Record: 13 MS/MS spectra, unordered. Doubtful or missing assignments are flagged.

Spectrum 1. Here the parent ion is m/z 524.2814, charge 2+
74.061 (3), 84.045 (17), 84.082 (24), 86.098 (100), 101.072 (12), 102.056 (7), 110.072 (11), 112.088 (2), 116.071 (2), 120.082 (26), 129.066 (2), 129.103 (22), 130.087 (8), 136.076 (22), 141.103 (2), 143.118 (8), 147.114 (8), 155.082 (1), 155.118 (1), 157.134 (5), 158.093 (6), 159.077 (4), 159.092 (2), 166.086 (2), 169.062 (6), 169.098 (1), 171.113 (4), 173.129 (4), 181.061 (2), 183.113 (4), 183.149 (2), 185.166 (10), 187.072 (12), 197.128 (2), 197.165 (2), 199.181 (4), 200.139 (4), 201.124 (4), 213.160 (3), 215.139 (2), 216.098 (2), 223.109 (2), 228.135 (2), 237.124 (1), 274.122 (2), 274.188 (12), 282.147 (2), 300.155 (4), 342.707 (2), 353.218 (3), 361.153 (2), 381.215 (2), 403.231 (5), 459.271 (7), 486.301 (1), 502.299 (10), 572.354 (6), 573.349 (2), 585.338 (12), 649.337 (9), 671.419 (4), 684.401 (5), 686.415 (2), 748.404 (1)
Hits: {"EGLVM(+15.99)VEVR": "99%"}
Molecular formula: C44H78N12O15S
Backbone bonds with an ion: 6 of 8
Precursor neutral mass: 1046.548 Da
Peaks accounted for:
84.05	E-H2O immonium
86.10	L/I immonium
102.06	a1
112.09	R-NH3 immonium
158.09	y1-NH3
159.08	a2
169.06	b2-H2O
187.07	b2
274.19	y2
282.15	b3-H2O
300.16	b3
381.22	b4-H2O
403.23	y3
502.30	y4
585.34	y5-CH4SO
649.34	y5
684.40	y6-CH4SO
748.40	y6

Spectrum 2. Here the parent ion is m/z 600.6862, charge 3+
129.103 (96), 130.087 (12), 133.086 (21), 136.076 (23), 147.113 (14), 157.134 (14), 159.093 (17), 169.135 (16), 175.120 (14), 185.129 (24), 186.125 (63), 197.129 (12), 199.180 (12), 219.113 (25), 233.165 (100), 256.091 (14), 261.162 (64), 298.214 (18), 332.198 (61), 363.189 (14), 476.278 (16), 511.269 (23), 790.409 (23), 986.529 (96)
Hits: {"IFALLAGKPVWQLSEK": "90%"}
Molecular formula: C87H138N20O21
Backbone bonds with an ion: 7 of 15
Precursor neutral mass: 1799.037 Da
Peaks accounted for:
129.10	y1-H2O
130.09	y1-NH3
147.11	y1
157.13	int(AL-CO)
159.09	W immonium
169.14	int(PV-CO)
185.13	int(AL)
186.13	int(GK)
197.13	int(PV)
219.11	int(FA)
233.17	a2
261.16	b2
298.21	int(ALL)
332.20	b3
363.19	y3
476.28	y4
511.27	int(PVWQ)
790.41	y6
986.53	y8

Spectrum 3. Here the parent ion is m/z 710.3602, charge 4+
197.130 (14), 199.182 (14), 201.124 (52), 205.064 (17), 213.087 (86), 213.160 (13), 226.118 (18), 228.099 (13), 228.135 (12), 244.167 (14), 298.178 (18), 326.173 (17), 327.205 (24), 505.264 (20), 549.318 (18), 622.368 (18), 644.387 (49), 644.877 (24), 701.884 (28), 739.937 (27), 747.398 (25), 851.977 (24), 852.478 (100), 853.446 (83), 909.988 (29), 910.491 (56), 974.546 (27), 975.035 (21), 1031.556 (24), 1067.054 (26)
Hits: {"GM(+15.99)SVSDLADKLSTDDLNSLIAHAHRR": "90%"}
Molecular formula: C117H196N38O42S
Backbone bonds with an ion: 7 of 25
Precursor neutral mass: 2837.412 Da
Peaks accounted for:
205.06	b2
228.10	b3-CH4SO
701.88	y12++
747.40	y6
853.45	y15++
909.99	y16++
910.49	y16++ iso1
1031.56	y18++
1067.05	y19++

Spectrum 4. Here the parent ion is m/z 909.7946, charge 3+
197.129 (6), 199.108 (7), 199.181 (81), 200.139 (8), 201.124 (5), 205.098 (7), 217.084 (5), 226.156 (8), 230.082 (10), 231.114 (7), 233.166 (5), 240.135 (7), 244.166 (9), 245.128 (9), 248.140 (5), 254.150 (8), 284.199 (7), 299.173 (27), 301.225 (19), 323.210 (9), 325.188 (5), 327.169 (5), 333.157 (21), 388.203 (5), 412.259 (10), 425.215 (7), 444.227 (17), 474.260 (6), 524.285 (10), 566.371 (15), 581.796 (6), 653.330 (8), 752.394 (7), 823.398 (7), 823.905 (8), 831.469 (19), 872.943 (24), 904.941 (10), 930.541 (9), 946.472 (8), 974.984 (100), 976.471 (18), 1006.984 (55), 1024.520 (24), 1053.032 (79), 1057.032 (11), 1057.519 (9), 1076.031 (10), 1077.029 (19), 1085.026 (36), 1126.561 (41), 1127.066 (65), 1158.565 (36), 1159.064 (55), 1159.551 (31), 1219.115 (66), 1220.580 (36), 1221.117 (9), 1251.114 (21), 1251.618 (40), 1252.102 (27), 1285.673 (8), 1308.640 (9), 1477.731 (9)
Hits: {"IIGQFGVGFYSAFM(+15.99)VADRVEVYSR": "90%"}
Molecular formula: C126H187N31O35S
Backbone bonds with an ion: 11 of 23
Precursor neutral mass: 2726.362 Da
Peaks accounted for:
199.18	a2
245.13	y2-NH3
284.20	b3
299.17	int(IGQ)
327.17	y5++
333.16	int(GQF)
412.26	b4
425.22	y3
524.29	y4
653.33	y5
752.39	y6
823.40	y14++
823.91	y14++ iso1
872.94	y15-CH4SO++
904.94	y15++
974.98	y17-CH4SO++
1006.98	y17++
1053.03	y19-CH4SO++
1076.03	y19-H2O++
1085.03	y19++
1126.56	y20-CH4SO++
1127.07	y20-CH4SO++ iso1
1158.57	y20++
1159.06	y20++ iso1
1251.11	y22++
1251.62	y22++ iso1

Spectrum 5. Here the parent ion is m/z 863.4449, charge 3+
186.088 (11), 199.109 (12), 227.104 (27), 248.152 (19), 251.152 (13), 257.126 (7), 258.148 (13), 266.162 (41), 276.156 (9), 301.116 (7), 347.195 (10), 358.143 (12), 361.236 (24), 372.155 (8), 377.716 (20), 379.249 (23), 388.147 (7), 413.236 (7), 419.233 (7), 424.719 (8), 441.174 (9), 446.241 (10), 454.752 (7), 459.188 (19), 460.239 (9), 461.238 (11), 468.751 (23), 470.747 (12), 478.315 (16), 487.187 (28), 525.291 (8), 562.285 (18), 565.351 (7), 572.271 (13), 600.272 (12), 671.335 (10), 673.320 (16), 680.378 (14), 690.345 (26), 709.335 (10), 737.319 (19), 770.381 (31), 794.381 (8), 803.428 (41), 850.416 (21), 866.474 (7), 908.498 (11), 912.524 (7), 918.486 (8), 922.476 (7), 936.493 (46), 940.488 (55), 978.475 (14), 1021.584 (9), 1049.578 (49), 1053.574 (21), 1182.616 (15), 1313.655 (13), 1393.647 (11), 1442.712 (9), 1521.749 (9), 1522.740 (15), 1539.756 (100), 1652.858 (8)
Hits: {"HKLVSDGQALPEMEIHLQTNAEK": "99%"}
Molecular formula: C111H182N32O37S
Backbone bonds with an ion: 18 of 22
Precursor neutral mass: 2587.313 Da
Peaks accounted for:
186.09	int(GQ)
199.11	int(PE-CO)
227.10	int(PE)
248.15	b2-H2O
251.15	int(IH)
257.13	int(GQA)
258.15	y2-H2O
266.16	b2
276.16	y2
301.12	int(DGQ)
347.20	y3
358.14	int(PEM)
361.24	b3-H2O
372.16	int(DGQA)
379.25	b3
388.15	int(SDGQ)
424.72	b8-NH3++
460.24	b9-NH3++
461.24	y4
468.75	b9++
470.75	y8++
478.32	b4
487.19	int(PEME)
525.29	b10++
562.29	y5
565.35	b5
600.27	int(PEMEI)
673.32	y6-NH3
680.38	b6
690.35	y6
770.38	y13++
803.43	y7
908.50	a9
918.49	b9-H2O
922.48	y8-H2O
936.49	b9
940.49	y8
1021.58	a10
1049.58	b10
1053.57	y9
1182.62	y10
1313.66	y11
1442.71	y12
1521.75	y13-H2O
1522.74	y13-NH3
1539.76	y13

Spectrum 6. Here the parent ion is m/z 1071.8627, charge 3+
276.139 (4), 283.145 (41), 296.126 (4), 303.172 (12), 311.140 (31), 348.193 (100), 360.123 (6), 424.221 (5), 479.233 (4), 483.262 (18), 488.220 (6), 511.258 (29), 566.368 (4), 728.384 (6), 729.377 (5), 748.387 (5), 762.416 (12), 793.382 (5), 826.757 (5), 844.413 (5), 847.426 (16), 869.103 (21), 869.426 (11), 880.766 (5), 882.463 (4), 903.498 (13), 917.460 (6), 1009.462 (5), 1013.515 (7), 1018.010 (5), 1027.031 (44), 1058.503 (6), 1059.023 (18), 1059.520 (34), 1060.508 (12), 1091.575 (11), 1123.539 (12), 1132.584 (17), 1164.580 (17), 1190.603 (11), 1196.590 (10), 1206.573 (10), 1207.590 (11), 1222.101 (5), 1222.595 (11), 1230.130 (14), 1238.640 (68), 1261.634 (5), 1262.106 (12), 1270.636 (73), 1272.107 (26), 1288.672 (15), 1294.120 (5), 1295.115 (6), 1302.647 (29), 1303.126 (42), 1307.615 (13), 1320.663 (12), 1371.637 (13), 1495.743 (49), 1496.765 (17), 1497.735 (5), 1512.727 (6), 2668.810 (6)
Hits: {"SIFYVPDM(+15.99)KPSM(+15.99)FDVSRELGSSVALYSR": "90%"}
Molecular formula: C143H221N35O45S2
Backbone bonds with an ion: 6 of 27
Precursor neutral mass: 3212.566 Da
Peaks accounted for:
348.19	b3
360.12	int(PDM(+15.99))
483.26	a4
488.22	int(PDM(+15.99)K)
511.26	b4
762.42	y14++
1027.03	y19-CH4SO++
1059.02	y19++
1059.52	y19++ iso1
1196.59	y21++
1294.12	b23-H2O++
1303.13	b23++

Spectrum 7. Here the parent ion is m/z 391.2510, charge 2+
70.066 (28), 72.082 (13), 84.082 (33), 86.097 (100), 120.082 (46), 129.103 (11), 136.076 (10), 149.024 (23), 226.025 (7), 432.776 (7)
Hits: {"KAVAPPAK": "60%", "none of these": "40%"}
Precursor neutral mass: 780.487 Da
Peaks accounted for:
70.07	P immonium
72.08	V immonium
84.08	K-NH3 immonium
129.10	y1-H2O

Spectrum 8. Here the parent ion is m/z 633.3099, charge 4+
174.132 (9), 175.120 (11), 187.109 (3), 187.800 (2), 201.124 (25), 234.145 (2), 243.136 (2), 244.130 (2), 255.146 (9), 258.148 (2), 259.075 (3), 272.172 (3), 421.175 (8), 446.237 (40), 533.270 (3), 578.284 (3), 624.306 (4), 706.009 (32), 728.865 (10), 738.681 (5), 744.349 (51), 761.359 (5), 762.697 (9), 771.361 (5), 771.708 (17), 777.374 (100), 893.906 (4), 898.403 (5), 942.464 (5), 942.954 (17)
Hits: {"TVVDSEGRTETTVTRHEADSSPR": "90%"}
Molecular formula: C101H168N34O42
Backbone bonds with an ion: 9 of 22
Precursor neutral mass: 2529.210 Da
Peaks accounted for:
175.12	y1
201.12	b2
255.15	y2-NH3
272.17	y2
446.24	y4
578.28	y10++
706.01	y19+++
728.87	y13++
744.35	y20+++
777.37	y21+++
898.40	y8

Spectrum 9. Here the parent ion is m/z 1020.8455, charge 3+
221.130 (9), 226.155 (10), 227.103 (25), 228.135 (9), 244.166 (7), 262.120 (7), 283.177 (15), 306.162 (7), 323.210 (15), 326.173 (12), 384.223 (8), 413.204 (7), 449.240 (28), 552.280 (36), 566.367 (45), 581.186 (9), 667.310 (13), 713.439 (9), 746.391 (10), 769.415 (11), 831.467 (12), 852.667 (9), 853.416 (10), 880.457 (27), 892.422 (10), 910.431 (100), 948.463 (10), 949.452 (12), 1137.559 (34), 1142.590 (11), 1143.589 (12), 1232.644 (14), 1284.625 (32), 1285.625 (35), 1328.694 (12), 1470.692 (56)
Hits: {"VTFTPGKTPVDGQYVWFNIGSVDTFER": "90%"}
Molecular formula: C142H206N34O42
Backbone bonds with an ion: 11 of 26
Precursor neutral mass: 3059.515 Da
Peaks accounted for:
228.14	int(NI)
262.12	int(FN)
283.18	int(PGK)
384.22	int(TPGK)
413.20	int(TPVD)
449.24	b4
552.28	y4
667.31	y5
746.39	b14++
853.42	y7
892.42	y8-H2O
910.43	y8
1137.56	y10
1143.59	b11
1284.63	y11
1285.63	y11 iso1
1328.69	b13
1470.69	y12

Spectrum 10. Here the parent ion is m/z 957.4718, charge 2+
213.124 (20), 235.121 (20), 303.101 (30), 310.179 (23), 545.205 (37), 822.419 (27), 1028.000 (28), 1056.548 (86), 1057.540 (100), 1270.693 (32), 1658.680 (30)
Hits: {"(+42.01)-MENQVLTPHVYWAQR": "90%"}
Molecular formula: C86H128N24O24S
Backbone bonds with an ion: 5 of 14
Precursor neutral mass: 1912.929 Da
Peaks accounted for:
235.12	int(PH)
303.10	b2
545.21	b4
822.42	y6
1056.55	y8
1270.69	y10

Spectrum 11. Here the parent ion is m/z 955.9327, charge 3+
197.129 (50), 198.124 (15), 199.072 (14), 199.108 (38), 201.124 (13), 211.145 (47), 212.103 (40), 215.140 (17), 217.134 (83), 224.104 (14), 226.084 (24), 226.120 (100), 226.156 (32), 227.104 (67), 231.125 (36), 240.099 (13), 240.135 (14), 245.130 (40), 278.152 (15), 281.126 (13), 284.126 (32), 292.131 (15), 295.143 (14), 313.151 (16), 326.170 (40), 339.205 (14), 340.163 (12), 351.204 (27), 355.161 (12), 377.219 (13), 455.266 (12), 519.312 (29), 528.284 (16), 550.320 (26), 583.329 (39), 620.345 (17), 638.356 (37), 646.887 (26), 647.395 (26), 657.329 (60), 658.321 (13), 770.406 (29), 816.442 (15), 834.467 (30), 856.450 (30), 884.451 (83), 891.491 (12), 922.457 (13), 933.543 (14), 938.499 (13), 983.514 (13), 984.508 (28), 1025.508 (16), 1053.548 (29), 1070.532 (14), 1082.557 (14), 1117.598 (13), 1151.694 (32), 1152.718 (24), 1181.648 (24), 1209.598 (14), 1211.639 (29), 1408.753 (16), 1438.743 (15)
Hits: unidentified
Precursor neutral mass: 2864.776 Da

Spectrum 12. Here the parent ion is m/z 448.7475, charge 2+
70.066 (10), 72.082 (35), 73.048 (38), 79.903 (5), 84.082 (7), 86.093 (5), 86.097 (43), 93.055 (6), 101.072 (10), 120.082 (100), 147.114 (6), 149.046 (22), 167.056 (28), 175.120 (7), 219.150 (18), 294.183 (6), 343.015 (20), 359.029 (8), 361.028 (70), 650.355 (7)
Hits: {"FVADGIFK": "45%", "none of these": "55%"}
Precursor neutral mass: 895.480 Da
Peaks accounted for:
72.08	V immonium
84.08	K-NH3 immonium
86.10	L/I immonium
120.08	F immonium
147.11	y1
219.15	a2
294.18	y2
650.36	y6

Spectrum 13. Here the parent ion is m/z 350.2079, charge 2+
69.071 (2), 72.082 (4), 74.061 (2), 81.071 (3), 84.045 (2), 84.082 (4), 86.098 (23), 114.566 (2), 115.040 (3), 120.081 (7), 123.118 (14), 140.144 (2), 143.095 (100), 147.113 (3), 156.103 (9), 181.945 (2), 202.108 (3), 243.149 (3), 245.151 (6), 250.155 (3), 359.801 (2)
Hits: no confident match
Precursor neutral mass: 698.401 Da

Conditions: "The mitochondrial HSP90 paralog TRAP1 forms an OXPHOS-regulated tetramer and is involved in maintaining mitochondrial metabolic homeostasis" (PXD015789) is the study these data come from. Species sampled: Homo sapiens. Sample details: strain: HEK293T; material: mitochondrial lysate pull-down; treatment: bait: TRAP1 E115A/R402A (low ATPase). Digestion: trypsin. The mass spectrometer used was Q Exactive, with HCD as the fragmentation method.